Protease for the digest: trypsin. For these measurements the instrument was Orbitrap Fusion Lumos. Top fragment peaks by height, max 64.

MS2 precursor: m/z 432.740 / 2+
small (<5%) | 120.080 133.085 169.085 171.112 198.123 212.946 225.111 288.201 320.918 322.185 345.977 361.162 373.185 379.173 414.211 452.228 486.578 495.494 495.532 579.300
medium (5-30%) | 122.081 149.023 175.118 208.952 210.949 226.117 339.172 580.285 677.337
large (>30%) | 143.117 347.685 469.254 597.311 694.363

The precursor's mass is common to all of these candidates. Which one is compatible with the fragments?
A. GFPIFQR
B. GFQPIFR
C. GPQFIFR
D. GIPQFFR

Candidate D.

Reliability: very high
What each peak is: 694.363 = y5, 597.311 = y4, 469.254 = y3, 347.685 = y5^2+, 143.117 = a2, 580.285 = y4-NH3, 226.117 = int(PQ), 339.172 = y5-NH3^2+, 175.118 = y1, 677.337 = y5-NH3, 198.123 = int(PQ-CO), 120.080 = imm(F), 579.300 = y4-H2O, 452.228 = y3-NH3, 322.185 = y2, 171.112 = b2, 373.185 = int(PQF)